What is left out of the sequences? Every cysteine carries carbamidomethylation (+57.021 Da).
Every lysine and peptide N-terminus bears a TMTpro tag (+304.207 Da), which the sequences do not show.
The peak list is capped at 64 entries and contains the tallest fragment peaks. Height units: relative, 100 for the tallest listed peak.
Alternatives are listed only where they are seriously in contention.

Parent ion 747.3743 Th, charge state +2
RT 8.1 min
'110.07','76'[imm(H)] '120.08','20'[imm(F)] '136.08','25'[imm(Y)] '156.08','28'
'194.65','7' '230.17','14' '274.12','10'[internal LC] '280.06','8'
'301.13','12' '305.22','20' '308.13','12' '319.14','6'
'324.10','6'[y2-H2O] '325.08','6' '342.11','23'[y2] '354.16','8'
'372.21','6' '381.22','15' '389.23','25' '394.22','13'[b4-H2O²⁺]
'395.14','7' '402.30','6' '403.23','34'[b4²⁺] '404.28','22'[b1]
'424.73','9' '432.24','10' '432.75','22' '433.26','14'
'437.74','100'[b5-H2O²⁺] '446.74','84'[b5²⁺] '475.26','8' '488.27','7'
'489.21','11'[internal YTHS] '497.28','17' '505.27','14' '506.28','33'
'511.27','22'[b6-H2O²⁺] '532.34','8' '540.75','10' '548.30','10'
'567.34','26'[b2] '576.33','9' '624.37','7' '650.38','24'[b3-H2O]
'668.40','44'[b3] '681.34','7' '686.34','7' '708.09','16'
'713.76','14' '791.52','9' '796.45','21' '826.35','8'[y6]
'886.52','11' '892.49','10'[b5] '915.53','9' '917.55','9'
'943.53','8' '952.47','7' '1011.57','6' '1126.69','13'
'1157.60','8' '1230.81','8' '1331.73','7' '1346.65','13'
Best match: VYTHSFLCY
Probability: 0.98
Modified residues: only the fixed ones
Calculated mass: 1492.7345 Da
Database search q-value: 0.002
Observed mass: 1492.734 Da
Specificity: one end was not made by the enzyme
Residues the ladder does not order: F6-L7, C8-Y9

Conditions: The sample material stems from Homo sapiens. Protein digestion was performed with trypsin. The spectra come from Orbitrap Astral, and fragmentation was by HCD.